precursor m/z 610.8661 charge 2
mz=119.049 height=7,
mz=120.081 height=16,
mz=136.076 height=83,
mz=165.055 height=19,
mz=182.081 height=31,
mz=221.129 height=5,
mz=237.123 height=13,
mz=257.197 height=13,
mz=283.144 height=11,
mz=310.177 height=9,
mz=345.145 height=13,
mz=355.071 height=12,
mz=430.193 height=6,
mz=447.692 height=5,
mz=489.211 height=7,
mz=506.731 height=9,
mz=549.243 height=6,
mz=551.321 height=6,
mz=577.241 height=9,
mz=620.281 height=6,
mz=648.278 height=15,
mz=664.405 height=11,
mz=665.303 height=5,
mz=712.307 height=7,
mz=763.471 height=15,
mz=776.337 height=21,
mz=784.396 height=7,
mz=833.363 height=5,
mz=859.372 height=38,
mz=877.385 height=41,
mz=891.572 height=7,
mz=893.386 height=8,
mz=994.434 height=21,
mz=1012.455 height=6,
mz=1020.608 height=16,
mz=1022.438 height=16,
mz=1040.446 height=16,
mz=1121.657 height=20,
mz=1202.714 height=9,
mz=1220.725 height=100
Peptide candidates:
1. VTEKVLAAVYK (0.99)
Mods: none; Precursor error: +0.0 ppm; Share of listed intensity explained: 40%; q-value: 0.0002; Observed mass: 1219.718 Da; Residues whose order the peaks leave open: A7-V9, Y10-K11
Peak labels: 1220.725 is precursor, 136.076 is Y immonium, 1121.657 is y10, 1020.608 is y9, 763.471 is y7, 664.405 is y6, 310.177 is y2, 891.572 is y8, 551.321 is y5
Probably mixed in: FYEHAQTYY (2+, m/z 611.26): 182.081 is y1, 345.145 is y2, 577.241 is b4, 648.278 is b5, 776.337 is b6, 877.385 is b7, 1040.446 is b8

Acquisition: The material is from Homo sapiens. Sample details: material: primary tumor tissue (colon); clinical group: colorectal adenocarcinoma; extract: HLA class I peptides (W6/32 immunoprecipitation). The peptides were not produced by a protease digestion step. The data come from Orbitrap Ascend.